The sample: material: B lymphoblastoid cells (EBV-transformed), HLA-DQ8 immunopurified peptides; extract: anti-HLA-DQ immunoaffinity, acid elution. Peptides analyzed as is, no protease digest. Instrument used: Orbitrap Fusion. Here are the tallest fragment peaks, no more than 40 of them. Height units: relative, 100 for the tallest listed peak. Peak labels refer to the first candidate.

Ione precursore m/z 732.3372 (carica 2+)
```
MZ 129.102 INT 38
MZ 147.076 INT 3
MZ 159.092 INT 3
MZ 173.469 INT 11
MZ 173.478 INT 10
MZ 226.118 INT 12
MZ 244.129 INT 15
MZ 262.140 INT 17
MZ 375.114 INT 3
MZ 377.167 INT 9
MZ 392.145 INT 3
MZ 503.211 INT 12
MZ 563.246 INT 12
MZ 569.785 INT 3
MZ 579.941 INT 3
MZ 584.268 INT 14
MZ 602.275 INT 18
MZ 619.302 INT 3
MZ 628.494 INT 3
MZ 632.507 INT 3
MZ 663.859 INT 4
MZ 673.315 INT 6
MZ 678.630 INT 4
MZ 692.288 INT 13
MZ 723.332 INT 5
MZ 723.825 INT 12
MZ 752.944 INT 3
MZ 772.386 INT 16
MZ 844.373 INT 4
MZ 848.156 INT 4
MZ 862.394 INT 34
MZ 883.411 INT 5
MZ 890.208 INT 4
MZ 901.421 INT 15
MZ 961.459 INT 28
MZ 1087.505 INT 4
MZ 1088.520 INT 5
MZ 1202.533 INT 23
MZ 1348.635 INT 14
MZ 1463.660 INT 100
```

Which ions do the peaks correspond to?
159.09: imm. W; 244.13: y2-H2O+; 262.14: y2+; 375.11: b4+; 377.17: y3+; 503.21: b5+; 563.25: y4+; 584.27: b6-H2O+; 602.28: b6+; 673.32: b7+; 692.29: y5+; 723.33: precursor-H2O++; 723.83: precursor-NH3++; 772.39: b8+; 862.39: y7+; 883.41: b9-H2O+; 901.42: b9+; 961.46: y8+; 1087.51: b10+; 1202.53: b11+; 1348.64: y12+; 1463.66: precursor+

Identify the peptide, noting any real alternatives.
DSGDKVAVEWDKD, high

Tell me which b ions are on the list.
b4, b5, b6, b7, b8, b9, b10 and b11.

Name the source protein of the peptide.
Soluble calcium-activated nucleotidase 1 (CANT1, Q8WVQ1), residues 138 to 150.